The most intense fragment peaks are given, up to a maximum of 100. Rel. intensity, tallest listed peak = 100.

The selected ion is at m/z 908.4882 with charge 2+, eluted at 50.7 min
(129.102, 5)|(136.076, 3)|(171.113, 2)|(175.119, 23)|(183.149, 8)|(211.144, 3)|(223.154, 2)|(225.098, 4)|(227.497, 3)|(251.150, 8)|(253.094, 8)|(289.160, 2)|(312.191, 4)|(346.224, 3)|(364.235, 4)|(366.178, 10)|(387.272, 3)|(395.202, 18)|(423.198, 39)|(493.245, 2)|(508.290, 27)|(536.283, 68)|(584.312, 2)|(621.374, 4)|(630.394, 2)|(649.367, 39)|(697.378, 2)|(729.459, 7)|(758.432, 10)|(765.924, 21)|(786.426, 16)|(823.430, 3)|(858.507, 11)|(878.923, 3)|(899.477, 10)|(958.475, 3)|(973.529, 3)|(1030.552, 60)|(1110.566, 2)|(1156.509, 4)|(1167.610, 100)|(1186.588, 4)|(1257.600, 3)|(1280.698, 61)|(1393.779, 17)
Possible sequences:
1) AVDHLIHGDEVAATLVR [firm, 99%]
Molecular formula: C79H130N24O25; Theoretical neutral mass: 1814.9639 Da; Error: -1.1 ppm; Cleavages seen: 12 of 16; Neutral mass: 1814.962 Da; Order not shown by the fragments: A1-V2, A12-T14, L15-V16
Labelled peaks: b2 (171.113), y1 (175.119), internal-HL-CO (223.154), internal-DH-CO (225.098), internal-HL (251.150), internal-DH (253.094), internal-HLI (364.235), internal-DHL (366.178), y3 (387.272), a4 (395.202), b4 (423.198), a5 (508.290), b5 (536.283), y11++ (584.312), a6 (621.374), y6 (630.394), b6 (649.367), y7 (729.459), a7 (758.432), y14++ (765.924), b7 (786.426), y15++ (823.430), y8 (858.507), precursor-H2O++ (899.477), b9 (958.475), y9 (973.529), y10 (1030.552), y11 (1167.610), b11 (1186.588), y12 (1280.698), y13 (1393.779)

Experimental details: The sample material stems from Myxococcus xanthus DK 1622. Conditions of this sample: strain: DK1622 derivative. Digestion protease: trypsin. MS/MS acquired on Q Exactive.